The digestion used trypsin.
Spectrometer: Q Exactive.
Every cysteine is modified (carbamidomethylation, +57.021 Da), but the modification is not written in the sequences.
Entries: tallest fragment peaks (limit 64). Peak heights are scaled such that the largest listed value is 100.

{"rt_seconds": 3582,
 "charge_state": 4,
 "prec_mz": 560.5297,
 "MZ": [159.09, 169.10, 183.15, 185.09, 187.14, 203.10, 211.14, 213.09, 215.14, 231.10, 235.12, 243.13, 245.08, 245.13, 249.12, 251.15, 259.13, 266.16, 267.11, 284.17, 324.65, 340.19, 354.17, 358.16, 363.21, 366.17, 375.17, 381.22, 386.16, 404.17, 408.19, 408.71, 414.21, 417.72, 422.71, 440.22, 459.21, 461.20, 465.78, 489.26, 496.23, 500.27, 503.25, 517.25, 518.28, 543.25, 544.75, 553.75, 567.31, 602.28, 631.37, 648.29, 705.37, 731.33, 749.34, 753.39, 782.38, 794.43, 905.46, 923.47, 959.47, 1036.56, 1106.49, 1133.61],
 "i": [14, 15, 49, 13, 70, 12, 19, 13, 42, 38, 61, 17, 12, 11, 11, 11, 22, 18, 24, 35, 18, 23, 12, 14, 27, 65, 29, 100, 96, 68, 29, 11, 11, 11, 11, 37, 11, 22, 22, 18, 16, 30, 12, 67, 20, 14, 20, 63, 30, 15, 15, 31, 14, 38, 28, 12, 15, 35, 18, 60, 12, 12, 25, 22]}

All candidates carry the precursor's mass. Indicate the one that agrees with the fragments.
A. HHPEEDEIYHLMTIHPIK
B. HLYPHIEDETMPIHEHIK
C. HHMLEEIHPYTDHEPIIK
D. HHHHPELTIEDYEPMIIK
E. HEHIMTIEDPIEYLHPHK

The answer is E, HEHIMTIEDPIEYLHPHK.

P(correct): 0.99
Interpreted peaks: 183.15 is int PI-CO, 185.09 is int DP-CO, 187.14 is int TI-CO, 211.14 is int PI, 213.09 is int DP, 215.14 is int TI, 235.12 is int HP, 243.13 is int IE, 245.08 is int ED, 245.13 is int IM, 251.15 is int HI, 259.13 is b4^2+, 266.16 is y2-H2O, 267.11 is b2, 284.17 is y2, 324.65 is b5^2+, 340.19 is int PIE, 358.16 is int IED, 363.21 is y3-H2O, 366.17 is b6-H2O^2+, 375.17 is b6^2+, 381.22 is y3, 386.16 is b3-H2O, 404.17 is b3, 414.21 is int YLH, 422.71 is b7-H2O^2+, 489.26 is a4, 496.23 is b8^2+, 500.27 is y4-H2O, 503.25 is int PIEY, 517.25 is b4, 518.28 is y4, 543.25 is int EYLH, 544.75 is b9-H2O^2+, 553.75 is b9^2+, 567.31 is y9^2+, 602.28 is b10^2+, 631.37 is y5, 648.29 is b5, 731.33 is b6-H2O, 749.34 is b6, 753.39 is int PIEYLH, 794.43 is y6, 905.46 is y7-H2O, 923.47 is y7, 1036.56 is y8, 1106.49 is b9, 1133.61 is y9